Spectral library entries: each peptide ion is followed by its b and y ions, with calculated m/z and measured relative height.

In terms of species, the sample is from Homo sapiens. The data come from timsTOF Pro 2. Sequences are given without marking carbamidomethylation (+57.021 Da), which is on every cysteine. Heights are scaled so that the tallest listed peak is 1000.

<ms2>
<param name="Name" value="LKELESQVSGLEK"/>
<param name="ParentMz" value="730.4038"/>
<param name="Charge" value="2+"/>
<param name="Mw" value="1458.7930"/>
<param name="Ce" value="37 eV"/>
<mass_to_charge>1218.621 1184.652 1089.579 1071.568 1014.547 976.495 927.515 847.452 828.446 760.420 700.388 632.361 613.356 533.293 484.313 446.261 389.239 371.229 276.155</mass_to_charge>
<rel>471 221 102 500 348 758 479 402 303 524 664 1000 545 926 742 463 184 533 102</rel>
<annotation>"y11" "b11" "y10" "b10" "b9" "y9" "b8" "y8" "b7" "y7" "b6" "y6" "b5" "y5" "b4" "y4" "y3" "b3" "y2"</annotation>
</ms2>

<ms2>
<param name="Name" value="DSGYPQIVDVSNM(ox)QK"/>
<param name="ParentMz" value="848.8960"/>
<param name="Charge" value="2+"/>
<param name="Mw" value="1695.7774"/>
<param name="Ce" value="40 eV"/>
<mass_to_charge>1274.641 1177.588 1049.530 975.442 936.445 860.415 837.377 761.346 722.350 648.262 623.282 536.250 520.204 423.151 422.207 260.088</mass_to_charge>
<rel>395 438 438 363 618 530 343 462 263 793 450 458 279 625 1000 705</rel>
<annotation>"y11" "y10" "y9" "b9" "y8" "b8" "y7" "b7" "y6" "b6" "y5" "y4" "b5" "b4" "y3" "b3"</annotation>
</ms2>

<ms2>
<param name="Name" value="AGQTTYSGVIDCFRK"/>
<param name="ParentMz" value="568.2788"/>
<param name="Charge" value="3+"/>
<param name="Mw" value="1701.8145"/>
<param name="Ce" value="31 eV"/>
<mass_to_charge>1244.609 1081.546 994.514 838.424 816.396 725.340 723.856 673.332 622.808 610.313 541.277 257.124</mass_to_charge>
<rel>522 198 401 416 581 393 268 44 765 419 820 1000</rel>
<annotation>"y10" "y9" "y8" "y6" "y14(2+)" "y5" "y12(2+)" "y11(2+)" "y10(2+)" "y4" "y9(2+)" "b3"</annotation>
</ms2>

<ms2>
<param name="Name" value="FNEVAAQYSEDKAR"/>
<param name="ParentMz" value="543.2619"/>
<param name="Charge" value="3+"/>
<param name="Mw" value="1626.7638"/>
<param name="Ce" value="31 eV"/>
<mass_to_charge>1237.617 1138.549 1067.512 996.474 868.416 760.362 740.855 705.353 683.833 632.304 619.312 618.321 569.778 534.259 498.741 490.230 489.278 434.712 391.161 374.251 309.664 262.119</mass_to_charge>
<rel>270 211 355 493 641 89 804 537 507 355 400 578 826 544 1000 511 411 241 552 570 611 289</rel>
<annotation>"y11" "y10" "y9" "y8" "y7" "b7" "y13(2+)" "y6" "y12(2+)" "b6" "y11(2+)" "y5" "y10(2+)" "y9(2+)" "y8(2+)" "b4" "y4" "y7(2+)" "b3" "y3" "y5(2+)" "b2"</annotation>
</ms2>

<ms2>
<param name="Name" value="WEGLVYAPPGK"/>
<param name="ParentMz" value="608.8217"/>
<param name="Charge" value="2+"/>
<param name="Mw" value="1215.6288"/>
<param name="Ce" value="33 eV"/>
<mass_to_charge>1070.531 1030.557 1013.509 916.456 901.514 844.493 819.404 748.366 731.409 632.340 585.303 486.235 469.277 398.240 373.151 316.129 301.187</mass_to_charge>
<rel>22 31 21 15 261 27 77 68 276 268 68 98 287 1000 252 200 180</rel>
<annotation>"b10" "y10" "b9" "b8" "y9" "y8" "b7" "b6" "y7" "y6" "b5" "b4" "y5" "y4" "b3" "b2" "y3"</annotation>
</ms2>

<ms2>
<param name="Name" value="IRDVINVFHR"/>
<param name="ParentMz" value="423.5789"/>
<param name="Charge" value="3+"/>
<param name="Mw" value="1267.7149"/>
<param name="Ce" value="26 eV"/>
<mass_to_charge>810.483 785.442 711.415 672.358 597.372 558.315 484.288 459.246 393.224 385.219 312.178</mass_to_charge>
<rel>219 322 829 507 1000 348 430 829 454 654 390</rel>
<annotation>"b7" "y6" "b6" "y5" "b5" "y4" "b4" "y3" "y6(2+)" "b3" "y2"</annotation>
</ms2>

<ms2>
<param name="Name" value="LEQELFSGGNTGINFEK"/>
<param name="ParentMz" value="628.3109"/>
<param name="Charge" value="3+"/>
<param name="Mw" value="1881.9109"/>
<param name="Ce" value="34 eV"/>
<mass_to_charge>1383.690 1123.538 1036.506 979.484 961.463 922.463 904.441 847.420 808.420 760.388 707.372 650.351 635.807 613.319 562.273 537.267 500.235 423.224 371.193 276.155</mass_to_charge>
<rel>175 99 330 477 234 196 187 234 503 260 790 444 710 506 237 567 1000 412 570 518</rel>
<annotation>"y13" "y11" "y10" "y9" "b9" "y8" "b8" "b7" "y7" "b6" "y6" "y5" "y12(2+)" "b5" "y11(2+)" "y4" "b4" "y3" "b3" "y2"</annotation>
</ms2>

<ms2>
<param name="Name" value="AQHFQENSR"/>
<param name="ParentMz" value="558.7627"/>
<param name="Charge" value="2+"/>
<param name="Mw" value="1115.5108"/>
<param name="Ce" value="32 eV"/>
<mass_to_charge>917.422 855.374 780.363 633.295 505.237 484.230 376.194 337.162 262.151</mass_to_charge>
<rel>1000 471 583 874 1000 421 647 855 475</rel>
<annotation>"y7" "b7" "y6" "y5" "y4" "b4" "y3" "b3" "y2"</annotation>
</ms2>